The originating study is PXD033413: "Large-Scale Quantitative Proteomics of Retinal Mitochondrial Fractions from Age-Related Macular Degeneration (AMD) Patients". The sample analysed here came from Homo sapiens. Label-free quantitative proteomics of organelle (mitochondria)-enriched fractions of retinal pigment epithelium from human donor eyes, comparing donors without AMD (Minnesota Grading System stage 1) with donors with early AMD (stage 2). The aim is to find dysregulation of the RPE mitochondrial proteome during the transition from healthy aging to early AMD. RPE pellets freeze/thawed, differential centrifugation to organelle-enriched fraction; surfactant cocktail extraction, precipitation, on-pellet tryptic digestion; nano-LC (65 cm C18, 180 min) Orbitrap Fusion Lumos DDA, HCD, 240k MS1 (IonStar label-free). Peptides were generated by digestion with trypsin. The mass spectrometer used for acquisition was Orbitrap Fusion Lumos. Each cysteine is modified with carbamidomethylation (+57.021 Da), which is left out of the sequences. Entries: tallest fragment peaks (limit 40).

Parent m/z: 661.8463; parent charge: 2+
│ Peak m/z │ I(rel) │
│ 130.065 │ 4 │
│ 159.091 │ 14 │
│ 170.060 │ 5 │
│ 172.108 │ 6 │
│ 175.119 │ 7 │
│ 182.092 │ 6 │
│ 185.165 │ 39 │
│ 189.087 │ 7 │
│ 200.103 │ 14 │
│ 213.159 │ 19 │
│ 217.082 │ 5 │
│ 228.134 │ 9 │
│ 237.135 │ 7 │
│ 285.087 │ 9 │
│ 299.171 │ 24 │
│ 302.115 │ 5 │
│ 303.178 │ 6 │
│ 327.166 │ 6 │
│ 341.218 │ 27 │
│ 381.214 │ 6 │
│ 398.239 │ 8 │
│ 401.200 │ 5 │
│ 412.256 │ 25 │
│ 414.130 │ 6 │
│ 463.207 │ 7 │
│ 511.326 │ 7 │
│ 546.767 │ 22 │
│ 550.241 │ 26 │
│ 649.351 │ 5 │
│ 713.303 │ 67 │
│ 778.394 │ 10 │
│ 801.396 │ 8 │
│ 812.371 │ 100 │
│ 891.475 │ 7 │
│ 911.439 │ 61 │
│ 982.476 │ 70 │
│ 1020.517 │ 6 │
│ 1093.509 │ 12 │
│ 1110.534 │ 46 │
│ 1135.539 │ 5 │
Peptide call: IVQAVVYSCGAR 0.99
Mods: only the fixed ones | Explained intensity: 84% | Cleavages seen: 9 of 11 | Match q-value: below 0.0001 | Protein: Long-chain-fatty-acid--CoA ligase 5 (ACSL5, Q9ULC5) | Residues: 314-325 | Protein's organism: Homo sapiens | Order taken from the database: I1-V2, G10-A11
Fragment matches: 175.12 -> y1, 303.18 -> y3, 463.21 -> y4, 550.24 -> y5, 713.30 -> y6, 812.37 -> y7, 911.44 -> y8, 982.48 -> y9, 1110.53 -> y10, 213.16 -> b2, 341.22 -> b3, 412.26 -> b4, 511.33 -> b5, 1020.52 -> b9, 1093.51 -> y10-NH3, 546.77 -> y10-H2O(2+), 185.17 -> a2, 172.11 -> int(QA-CO), 200.10 -> int(QA), 228.13 -> int(VQ), 299.17 -> int(VQA), 398.24 -> int(VQAV)